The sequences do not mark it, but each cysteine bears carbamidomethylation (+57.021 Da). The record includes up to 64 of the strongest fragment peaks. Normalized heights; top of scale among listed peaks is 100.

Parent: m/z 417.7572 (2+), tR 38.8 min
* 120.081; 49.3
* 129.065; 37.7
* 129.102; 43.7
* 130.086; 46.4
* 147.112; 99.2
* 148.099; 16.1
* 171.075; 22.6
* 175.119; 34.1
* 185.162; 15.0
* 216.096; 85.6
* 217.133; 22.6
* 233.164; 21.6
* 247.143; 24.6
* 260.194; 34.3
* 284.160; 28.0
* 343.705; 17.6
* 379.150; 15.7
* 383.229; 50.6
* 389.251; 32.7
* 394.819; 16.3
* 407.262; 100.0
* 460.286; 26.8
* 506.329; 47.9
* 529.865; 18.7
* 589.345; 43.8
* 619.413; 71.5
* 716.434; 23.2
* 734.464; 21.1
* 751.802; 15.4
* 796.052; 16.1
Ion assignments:
147.112: y1
260.194: y2
407.262: y3
506.329: y4
619.413: y5
216.096: b2
129.102: y1-H2O
130.086: y1-NH3
389.251: y3-H2O
716.434: y6-NH3
247.143: internal VF
120.081: F immonium
Peptide call: TNLVFIK (0.99)
Theoretical neutral mass: 833.5011 Da | Precursor mass error: -1.5 ppm | Explained intensity: 60% | Bond coverage: 5 of 6 | Source protein: Nonsense-mediated mRNA decay factor SMG9 (smg-9, Q9XWJ1) | Position in protein: 233-239 | Species: Caenorhabditis elegans | Observed mass: 833.500 Da

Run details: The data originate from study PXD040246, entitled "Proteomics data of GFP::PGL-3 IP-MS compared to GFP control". The sample comes from Caenorhabditis elegans. Sample conditions: material: embryos; treatment: heat stress (26 °C); extract: GFP-Trap immunoprecipitation. Digestion of the proteins employed trypsin. MS/MS on Orbitrap Exploris 480, fragmentation by HCD.